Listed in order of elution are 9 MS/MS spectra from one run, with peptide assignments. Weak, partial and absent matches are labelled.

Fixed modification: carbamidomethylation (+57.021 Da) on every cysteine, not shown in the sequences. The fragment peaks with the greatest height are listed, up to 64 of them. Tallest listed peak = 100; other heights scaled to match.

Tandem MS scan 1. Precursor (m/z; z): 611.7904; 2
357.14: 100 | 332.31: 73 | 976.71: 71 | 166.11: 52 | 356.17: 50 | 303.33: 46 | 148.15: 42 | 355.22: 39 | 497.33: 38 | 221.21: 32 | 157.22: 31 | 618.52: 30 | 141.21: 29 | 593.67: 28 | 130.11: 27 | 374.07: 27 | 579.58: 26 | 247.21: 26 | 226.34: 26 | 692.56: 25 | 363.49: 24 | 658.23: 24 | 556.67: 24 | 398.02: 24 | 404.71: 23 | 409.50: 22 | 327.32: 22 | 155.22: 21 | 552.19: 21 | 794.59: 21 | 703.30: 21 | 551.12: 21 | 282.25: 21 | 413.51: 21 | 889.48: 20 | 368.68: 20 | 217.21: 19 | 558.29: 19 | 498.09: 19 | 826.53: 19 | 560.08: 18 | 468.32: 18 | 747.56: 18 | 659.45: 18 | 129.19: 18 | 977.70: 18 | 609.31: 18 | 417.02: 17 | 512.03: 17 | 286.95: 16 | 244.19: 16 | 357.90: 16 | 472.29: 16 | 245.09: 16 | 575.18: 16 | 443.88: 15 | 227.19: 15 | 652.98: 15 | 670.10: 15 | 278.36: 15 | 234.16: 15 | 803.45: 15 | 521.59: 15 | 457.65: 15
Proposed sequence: no peptide assigned

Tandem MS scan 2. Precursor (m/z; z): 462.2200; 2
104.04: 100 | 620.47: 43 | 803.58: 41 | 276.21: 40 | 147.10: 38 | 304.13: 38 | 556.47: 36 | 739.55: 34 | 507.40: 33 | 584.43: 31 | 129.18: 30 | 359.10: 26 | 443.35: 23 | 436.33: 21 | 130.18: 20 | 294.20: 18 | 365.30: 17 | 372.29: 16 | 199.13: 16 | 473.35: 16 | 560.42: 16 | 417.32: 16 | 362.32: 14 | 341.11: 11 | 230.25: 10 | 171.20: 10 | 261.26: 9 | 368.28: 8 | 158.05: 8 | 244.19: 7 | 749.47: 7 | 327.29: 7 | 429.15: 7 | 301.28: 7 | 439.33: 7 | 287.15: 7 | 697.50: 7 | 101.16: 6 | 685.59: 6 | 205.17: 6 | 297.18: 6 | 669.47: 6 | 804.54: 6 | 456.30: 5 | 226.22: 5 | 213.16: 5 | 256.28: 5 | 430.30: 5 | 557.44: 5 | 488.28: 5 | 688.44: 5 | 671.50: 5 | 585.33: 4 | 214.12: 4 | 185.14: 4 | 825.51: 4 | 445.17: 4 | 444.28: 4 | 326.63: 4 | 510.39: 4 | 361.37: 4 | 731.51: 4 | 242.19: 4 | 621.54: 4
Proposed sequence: not identified

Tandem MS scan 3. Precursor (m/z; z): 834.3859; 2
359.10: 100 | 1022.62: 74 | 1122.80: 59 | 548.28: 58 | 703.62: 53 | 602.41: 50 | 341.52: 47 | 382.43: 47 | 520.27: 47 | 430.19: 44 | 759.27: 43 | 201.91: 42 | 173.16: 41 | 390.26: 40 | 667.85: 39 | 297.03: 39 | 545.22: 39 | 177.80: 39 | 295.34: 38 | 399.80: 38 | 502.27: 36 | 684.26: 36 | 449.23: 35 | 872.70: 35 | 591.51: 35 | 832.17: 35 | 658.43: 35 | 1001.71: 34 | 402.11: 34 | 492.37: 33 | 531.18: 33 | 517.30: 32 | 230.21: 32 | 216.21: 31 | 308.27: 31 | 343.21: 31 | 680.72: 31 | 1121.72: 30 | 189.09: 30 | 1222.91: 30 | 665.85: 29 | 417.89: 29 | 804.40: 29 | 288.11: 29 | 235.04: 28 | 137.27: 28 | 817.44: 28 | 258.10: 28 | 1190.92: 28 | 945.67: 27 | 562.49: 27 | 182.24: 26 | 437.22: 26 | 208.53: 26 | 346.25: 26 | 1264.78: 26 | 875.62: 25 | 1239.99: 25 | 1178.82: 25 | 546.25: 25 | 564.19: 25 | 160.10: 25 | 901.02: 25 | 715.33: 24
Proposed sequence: no confident match

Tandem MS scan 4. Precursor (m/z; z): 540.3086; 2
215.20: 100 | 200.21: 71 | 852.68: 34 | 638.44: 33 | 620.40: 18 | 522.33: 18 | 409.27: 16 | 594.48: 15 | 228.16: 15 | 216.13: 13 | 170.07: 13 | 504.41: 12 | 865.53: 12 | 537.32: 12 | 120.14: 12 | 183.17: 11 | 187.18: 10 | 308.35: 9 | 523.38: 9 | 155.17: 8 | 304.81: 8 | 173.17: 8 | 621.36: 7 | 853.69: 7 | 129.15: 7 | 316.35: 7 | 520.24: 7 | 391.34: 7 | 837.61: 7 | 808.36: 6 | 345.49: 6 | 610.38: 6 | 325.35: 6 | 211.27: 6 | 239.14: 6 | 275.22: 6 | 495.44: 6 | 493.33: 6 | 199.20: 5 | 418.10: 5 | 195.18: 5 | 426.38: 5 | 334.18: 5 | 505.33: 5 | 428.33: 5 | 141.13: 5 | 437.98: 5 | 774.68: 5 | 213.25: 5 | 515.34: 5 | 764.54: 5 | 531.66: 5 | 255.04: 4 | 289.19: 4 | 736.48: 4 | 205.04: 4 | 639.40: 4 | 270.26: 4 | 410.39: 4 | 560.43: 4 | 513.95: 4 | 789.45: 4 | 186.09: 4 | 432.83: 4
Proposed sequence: no reliable match

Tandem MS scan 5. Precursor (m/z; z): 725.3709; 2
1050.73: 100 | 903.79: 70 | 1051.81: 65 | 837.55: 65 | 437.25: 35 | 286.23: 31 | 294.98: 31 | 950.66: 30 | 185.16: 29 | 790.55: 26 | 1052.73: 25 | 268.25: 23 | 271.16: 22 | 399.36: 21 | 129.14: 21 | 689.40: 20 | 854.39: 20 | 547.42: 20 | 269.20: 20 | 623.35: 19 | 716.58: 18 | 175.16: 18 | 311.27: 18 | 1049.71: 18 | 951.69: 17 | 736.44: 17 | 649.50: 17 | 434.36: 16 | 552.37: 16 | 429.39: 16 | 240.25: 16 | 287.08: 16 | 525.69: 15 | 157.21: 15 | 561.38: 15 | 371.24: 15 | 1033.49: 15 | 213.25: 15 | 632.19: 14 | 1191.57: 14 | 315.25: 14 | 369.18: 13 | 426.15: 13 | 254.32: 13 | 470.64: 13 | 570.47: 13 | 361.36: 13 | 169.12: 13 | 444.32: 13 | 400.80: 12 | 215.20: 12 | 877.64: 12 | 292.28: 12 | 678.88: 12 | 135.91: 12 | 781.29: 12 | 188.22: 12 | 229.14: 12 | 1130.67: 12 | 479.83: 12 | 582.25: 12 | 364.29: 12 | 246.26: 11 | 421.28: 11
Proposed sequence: VGNQTLTLADFDR
Probability correct: 99%
Labelled peaks:
  129.14 a2
  157.21 b2
  175.16 y1
  254.32 b3-NH3
  271.16 b3
  371.24 a4
  399.36 b4
  437.25 y3
  552.37 y4
  623.35 y5
  716.58 precursor-H2O++
  736.44 y6
  837.55 y7
  950.66 y8
  951.69 y8 13C

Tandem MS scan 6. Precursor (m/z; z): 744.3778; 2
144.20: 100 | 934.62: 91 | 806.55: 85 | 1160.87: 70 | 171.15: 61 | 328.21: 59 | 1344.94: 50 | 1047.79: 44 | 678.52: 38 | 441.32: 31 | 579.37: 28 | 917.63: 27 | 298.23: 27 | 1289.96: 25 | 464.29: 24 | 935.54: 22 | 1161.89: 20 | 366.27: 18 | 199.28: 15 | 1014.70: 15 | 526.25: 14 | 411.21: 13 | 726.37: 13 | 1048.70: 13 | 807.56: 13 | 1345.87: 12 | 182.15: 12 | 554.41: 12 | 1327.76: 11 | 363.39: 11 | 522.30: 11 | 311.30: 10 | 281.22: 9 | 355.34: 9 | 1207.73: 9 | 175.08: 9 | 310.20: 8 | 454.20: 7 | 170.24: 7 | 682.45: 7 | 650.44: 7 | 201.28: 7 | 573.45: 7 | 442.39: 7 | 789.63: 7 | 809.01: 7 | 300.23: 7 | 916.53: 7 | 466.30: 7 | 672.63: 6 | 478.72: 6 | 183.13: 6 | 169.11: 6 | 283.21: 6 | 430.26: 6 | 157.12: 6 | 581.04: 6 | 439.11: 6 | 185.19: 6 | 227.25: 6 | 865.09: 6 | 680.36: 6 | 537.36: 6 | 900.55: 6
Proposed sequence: AIS[Phospho]ARLNQLHER
Probability correct: 55%
Labelled peaks:
  185.19 b2
  441.32 y3
  442.39 y3 13C
  537.36 y4-NH3
  554.41 y4
  579.37 b5
  682.45 y5
  789.63 b7-NH3
  806.55 b7
  807.56 b7 13C
  916.53 b8-H2O
  917.63 b8-NH3
  934.62 b8
  935.54 b8 13C
  1047.79 b9

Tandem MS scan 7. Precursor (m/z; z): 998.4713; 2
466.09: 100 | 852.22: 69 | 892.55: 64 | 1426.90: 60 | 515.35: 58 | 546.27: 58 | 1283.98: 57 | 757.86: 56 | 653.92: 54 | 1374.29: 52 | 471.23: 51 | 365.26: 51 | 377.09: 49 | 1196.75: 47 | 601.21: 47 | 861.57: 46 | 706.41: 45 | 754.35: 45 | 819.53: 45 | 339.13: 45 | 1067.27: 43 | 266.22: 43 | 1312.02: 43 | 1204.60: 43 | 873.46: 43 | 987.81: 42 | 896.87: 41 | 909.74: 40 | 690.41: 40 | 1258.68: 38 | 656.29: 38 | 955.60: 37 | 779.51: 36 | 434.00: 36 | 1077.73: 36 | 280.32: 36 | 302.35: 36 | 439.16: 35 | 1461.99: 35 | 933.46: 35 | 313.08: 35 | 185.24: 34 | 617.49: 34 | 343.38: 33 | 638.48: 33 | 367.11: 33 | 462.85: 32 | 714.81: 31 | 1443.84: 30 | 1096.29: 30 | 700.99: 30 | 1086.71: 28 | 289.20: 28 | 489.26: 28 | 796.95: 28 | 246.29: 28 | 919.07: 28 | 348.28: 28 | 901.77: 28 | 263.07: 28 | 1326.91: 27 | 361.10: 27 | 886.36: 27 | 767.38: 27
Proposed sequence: none found

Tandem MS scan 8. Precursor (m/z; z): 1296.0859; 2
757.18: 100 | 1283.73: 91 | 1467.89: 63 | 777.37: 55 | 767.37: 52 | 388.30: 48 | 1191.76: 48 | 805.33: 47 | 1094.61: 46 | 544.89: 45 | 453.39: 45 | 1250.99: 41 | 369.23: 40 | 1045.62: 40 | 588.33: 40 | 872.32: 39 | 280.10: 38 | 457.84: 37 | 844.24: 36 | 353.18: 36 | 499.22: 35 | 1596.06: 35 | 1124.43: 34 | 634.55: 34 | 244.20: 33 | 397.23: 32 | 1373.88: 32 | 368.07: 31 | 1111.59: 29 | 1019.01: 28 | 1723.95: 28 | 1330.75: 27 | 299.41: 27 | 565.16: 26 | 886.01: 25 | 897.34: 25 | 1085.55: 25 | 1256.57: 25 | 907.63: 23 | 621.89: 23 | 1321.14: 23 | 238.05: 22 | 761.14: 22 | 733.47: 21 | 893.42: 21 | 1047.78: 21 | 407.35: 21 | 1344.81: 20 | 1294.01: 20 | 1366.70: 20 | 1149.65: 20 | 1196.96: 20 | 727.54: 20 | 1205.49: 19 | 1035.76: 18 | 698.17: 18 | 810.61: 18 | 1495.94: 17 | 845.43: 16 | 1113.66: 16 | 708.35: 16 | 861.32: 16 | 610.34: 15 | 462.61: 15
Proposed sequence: AGFGSDADFQQALTQTGYGSADDLR
Probability correct: 60%
Labelled peaks:
  588.33 b7-H2O
  733.47 y7
  1124.43 b11
  1149.65 y22-H2O++
  1283.73 y12
  1467.89 y14
  1596.06 y15
  1723.95 y16

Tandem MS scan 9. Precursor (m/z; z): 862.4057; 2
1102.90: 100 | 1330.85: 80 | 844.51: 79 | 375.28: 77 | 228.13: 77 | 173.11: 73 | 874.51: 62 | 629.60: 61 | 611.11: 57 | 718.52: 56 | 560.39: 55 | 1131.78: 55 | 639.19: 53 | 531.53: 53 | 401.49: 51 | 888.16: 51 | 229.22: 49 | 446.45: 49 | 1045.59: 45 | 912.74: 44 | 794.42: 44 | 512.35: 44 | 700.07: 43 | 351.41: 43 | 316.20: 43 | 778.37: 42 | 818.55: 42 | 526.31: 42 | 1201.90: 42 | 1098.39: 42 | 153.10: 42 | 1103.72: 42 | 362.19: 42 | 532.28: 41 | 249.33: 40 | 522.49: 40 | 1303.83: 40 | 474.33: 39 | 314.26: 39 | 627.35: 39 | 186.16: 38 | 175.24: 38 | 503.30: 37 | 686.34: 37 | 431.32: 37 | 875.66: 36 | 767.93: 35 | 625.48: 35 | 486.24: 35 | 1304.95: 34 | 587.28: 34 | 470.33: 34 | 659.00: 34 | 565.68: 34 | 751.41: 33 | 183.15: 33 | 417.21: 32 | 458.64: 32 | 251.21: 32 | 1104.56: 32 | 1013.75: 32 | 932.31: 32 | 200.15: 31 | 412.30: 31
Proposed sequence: not identified

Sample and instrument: Digest: trypsin. Ions fragmented via HCD. Fragment tolerance: 0.5 m/z.